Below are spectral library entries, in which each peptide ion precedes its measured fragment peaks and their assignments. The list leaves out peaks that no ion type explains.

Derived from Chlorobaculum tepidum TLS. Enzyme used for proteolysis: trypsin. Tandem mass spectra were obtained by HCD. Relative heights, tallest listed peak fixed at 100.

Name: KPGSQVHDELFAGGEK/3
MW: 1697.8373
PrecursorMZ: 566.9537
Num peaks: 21
333.176 18 y(3)
352.159 11 int VHD
370.172 21 int PGSQ
390.199 33 y(4)
425.215 13 b(8)++
461.235 26 y(5)
469.240 23 int PGSQV
489.736 20 b(9)++
546.276 22 b(10)++
551.763 19 y(10)++
561.279 14 precursor-NH3+++
580.308 11 b(6)-NH3
597.334 10 b(6)
608.303 32 y(6)
721.389 19 y(7)
737.352 27 y(14)++
785.878 100 y(15)++
850.438 14 y(8)
965.457 48 y(9)
1102.517 45 y(10)
1201.588 19 y(11)
Assignment confidence: high